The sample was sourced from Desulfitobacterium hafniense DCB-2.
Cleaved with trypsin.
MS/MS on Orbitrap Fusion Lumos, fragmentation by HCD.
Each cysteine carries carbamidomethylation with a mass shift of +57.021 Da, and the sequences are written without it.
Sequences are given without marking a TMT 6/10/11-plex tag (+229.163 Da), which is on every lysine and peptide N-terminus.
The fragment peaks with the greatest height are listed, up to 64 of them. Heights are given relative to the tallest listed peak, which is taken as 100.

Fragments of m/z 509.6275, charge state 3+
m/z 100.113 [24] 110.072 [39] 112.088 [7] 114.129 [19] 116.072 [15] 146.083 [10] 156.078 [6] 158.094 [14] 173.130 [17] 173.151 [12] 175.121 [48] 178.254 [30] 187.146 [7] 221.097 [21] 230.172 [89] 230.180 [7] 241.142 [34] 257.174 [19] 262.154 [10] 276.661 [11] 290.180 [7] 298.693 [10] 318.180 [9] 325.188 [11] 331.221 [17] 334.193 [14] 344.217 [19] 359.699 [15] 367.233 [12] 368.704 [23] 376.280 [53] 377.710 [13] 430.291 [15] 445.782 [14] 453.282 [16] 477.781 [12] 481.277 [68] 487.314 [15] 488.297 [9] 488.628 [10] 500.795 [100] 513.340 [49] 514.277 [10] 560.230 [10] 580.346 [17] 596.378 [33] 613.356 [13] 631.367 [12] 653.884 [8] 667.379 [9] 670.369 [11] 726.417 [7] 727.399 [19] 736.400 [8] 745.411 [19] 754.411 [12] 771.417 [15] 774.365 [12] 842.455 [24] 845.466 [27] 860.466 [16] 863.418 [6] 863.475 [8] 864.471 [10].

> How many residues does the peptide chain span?
Number of residues: 9.

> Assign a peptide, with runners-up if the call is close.
NHVSSIM[+15.9949]HK (very high)

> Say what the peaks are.
- Imm-H, 110.072
- intact tag, 230.172
- b2++, 241.142
- y2++, 257.174
- b4-H2O++, 325.188
- b4++, 334.193
- b1, 344.217
- b5-H2O++, 368.704
- y1, 376.280
- b5++, 377.710
- a2, 453.282
- b2, 481.277
- prec-CH4SO+++, 488.297
- prec-CH4SO+++ isotope, 488.628
- y2, 513.340
- b3, 580.346
- y3-CH4SO, 596.378
- b4, 667.379
- a5, 726.417
- b5-H2O, 736.400
- b5, 754.411

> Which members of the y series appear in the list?
y1 and y2.

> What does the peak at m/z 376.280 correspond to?
The peak at m/z 376.280 belongs to y1, i.e. the last residue (K), charge 1+.